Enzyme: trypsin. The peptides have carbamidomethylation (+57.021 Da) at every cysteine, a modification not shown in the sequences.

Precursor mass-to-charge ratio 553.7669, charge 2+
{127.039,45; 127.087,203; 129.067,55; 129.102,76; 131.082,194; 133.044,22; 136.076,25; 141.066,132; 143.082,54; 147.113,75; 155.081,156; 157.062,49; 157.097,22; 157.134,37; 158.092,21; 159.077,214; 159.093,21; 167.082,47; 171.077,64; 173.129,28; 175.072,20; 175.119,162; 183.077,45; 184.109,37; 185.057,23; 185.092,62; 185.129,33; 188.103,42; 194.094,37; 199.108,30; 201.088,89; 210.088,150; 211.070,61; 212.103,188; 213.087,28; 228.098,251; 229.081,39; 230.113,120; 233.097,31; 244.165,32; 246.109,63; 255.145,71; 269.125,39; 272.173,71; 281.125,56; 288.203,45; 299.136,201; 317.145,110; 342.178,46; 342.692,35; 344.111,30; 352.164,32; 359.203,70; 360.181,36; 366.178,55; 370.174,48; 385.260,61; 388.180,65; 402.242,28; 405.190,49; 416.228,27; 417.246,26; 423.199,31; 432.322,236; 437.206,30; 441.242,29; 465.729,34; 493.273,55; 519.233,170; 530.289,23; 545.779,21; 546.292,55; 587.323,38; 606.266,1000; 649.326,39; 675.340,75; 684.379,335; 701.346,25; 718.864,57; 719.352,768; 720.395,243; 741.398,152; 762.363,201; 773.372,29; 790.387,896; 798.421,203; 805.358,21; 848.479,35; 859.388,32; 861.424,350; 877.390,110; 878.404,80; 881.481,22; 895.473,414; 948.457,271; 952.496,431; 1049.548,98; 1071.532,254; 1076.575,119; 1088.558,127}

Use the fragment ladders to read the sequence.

In neutral form, the 2+ precursor at m/z 553.7669 has a mass of 1105.519 Da.

y-ion ladder, read starting at the C-terminus, from H2O plus a proton (19.018):
y1 175.119: +156.101 = R
y2 272.173: +97.054 = P
y3 359.203: +87.030 = S
y4 519.233: +160.030 = C(+57.02)
y5 606.266: +87.033 = S
y6 719.352: +113.086 = L/I
y7 790.387: +71.035 = A
y8 861.424: +71.037 = A
y9 948.457: +87.033 = S
Subtract the last y ion from the whole peptide (MH+): 158.07 = a mass that would fit A + S, or G + T

We read the b series from the N-terminus, starting from a proton (1.007):
b2 159.077: +158.070 = a mass that would fit A + S, or G + T
b3 246.109: +87.032 = S
b4 317.145: +71.036 = A
b5 388.180: +71.035 = A

These singly charged ions give only part of the sequence: <gap 158.070>SAALSCSPR. L stands for leucine or isoleucine, which have the same mass.

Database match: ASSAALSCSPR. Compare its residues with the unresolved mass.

AS accounts for the 158.070 gap (calc. 158.069).
Its calculated mass is 1105.519 Da, and the precursor gives 1105.519.

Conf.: near certain
Annotated peaks: a2 (131.082), C(cam) immonium (133.044), b2-18 (141.066), int(AA) (143.082), int(SS-18) (157.062), int(SP-28) (157.097), int(AL-28) (157.134), y1-17 (158.092), b2 (159.077), int(SP-18) (167.082), int(SS) (175.072), y1 (175.119), int(SP) (185.092), int(AL) (185.129), int(SAA-18) (212.103), b3-18 (228.098), int(SAA) (230.113), b3 (246.109), y2-17 (255.145), y2 (272.173), b4-18 (299.136), b4 (317.145), y3-17 (342.178), y3 (359.203), y6^2 (360.181), b5-18 (370.174), b5 (388.180), y9-18^2 (465.729), y4 (519.233), y5 (606.266), y6-18 (701.346), y6 (719.352), y7 (790.387), y8 (861.424), y9 (948.457)